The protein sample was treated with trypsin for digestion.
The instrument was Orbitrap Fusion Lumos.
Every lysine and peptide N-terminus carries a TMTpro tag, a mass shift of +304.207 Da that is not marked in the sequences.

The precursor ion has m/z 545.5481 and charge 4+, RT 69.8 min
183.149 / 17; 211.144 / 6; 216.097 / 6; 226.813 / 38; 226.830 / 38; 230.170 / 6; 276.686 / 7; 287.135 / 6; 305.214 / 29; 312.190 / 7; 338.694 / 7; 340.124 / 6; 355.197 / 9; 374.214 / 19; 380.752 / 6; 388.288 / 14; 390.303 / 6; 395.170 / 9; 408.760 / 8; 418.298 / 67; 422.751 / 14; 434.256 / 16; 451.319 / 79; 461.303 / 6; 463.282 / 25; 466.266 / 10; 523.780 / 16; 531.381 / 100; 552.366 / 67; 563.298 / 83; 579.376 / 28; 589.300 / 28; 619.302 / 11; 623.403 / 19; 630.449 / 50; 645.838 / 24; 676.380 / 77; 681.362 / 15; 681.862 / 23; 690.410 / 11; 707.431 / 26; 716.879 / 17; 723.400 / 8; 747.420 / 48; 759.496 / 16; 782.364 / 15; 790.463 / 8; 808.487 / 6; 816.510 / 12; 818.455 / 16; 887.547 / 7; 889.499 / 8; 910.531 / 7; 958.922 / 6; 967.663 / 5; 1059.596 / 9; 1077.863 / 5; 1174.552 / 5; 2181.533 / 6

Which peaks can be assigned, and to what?
tag ion = 305.21 | DSH internal = 340.12 | y4^2+ = 422.75 | b1 = 434.26 | y1 = 451.32 | y5^2+ = 466.27 | y6^2+ = 523.78 | b2 = 563.30 | y2 = 579.38 | y7^2+ = 589.30 | y8^2+ = 645.84 | b3 = 676.38 | y9^2+ = 681.36 | y9^2+ isotope = 681.86 | y3-NH3 = 690.41 | y3 = 707.43 | y10^2+ = 716.88 | b4 = 747.42 | a5 = 790.46 | b5 = 818.46 | b6 = 889.50

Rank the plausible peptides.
{"EELAAALMDSHQQK": 0.99}

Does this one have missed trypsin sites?
Zero.